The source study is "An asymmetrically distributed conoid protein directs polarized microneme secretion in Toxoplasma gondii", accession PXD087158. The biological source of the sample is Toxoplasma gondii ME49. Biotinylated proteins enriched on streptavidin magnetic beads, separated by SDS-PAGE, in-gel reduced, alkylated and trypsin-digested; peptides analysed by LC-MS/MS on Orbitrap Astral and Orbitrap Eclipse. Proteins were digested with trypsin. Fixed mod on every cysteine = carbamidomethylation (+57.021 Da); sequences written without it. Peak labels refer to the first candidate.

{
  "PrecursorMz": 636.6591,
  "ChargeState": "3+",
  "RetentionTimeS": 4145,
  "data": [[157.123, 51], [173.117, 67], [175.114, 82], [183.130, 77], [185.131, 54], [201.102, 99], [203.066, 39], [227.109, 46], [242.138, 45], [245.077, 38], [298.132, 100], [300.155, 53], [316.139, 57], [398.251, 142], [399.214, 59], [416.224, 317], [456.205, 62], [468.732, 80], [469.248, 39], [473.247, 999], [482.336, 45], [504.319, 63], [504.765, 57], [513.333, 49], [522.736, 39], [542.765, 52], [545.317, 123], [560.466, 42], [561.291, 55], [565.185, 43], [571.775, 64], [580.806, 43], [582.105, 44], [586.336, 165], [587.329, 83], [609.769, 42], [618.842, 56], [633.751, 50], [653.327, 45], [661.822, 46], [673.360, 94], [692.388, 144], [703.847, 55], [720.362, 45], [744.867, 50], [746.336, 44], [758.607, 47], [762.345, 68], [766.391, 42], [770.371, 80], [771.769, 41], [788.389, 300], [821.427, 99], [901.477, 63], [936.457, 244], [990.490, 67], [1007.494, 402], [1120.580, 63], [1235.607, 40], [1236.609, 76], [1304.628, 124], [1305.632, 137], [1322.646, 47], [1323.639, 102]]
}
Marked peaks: 416.224 is y(4) | 473.247 is y(5) +G | 586.336 is y(6) +L | 673.360 is y(7) +S | 788.389 is y(8) +D | 901.477 is y(9) +L | 398.251 is b(3) +RLQ | 545.317 is b(4) +F | 692.388 is b(5) +F | 821.427 is b(6) +E | 936.457 is b(7) +D | 468.732 is b(7)++ | 1007.494 is b(8) +A | 1120.580 is b(9) +L | 1235.607 is b(10) +D | 1322.646 is b(11) +S | 661.822 is b(11)++ | 770.371 is y(8)-H2O | 1304.628 is b(11)-H2O | 203.066 is DS internal | 245.077 is ED internal | 300.155 is DAL internal | 1305.632 is b(11)-H2O isotope
Ranking:
1) RLQFFEDALDSLGPSGR: confident
PTMs: none | Calculated monoisotopic mass: 1906.9537 Da | Explained intensity: 62% | Backbone bonds with an ion: 11 of 16 | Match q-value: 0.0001 | From protein: Surface antigen repeat-containing protein (TGME49_213392, S8GRL1) | Residues: 2168-2184 | Neutral mass: 1906.955 Da | Residues the ladder does not order: R1-Q3, P14-R17